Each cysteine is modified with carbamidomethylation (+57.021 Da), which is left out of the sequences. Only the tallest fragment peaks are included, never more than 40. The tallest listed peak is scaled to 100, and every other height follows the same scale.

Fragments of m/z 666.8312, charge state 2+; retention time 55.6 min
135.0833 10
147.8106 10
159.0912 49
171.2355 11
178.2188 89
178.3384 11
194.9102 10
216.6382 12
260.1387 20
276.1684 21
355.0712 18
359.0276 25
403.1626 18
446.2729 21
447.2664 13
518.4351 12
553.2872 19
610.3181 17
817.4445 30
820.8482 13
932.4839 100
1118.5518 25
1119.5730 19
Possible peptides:
#1 [Acetyl]-ATWDEK[GG]AVTR - high
Elemental formula: C57H89N17O20; Error: +0.7 ppm; Bond coverage: 6 of 9; Source protein: Voltage-gated hydrogen channel 1 (HVCN1, Q96D96); Residues: 2-11; Taxon: Homo sapiens; Precursor neutral mass: 1331.648 Da; Order not shown by the fragments: E5-K6, A7-V8, T9-R10
Peaks accounted for: {"159.0912": "imm(W)", "276.1684": "y2", "403.1626": "TWD internal", "446.2729": "y4", "610.3181": "y9++", "817.4445": "y6", "932.4839": "y7", "1118.5518": "y8"}

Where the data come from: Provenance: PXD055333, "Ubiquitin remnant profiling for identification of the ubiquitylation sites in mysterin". The biological source of the sample is Homo sapiens. Sample conditions: strain: HEK293T; material: cells; extract: K-ε-GG ubiquitin remnant peptide enrichment. The proteins had been digested by trypsin. The fragmentation method was HCD, and the measurements were made on Orbitrap Fusion Lumos.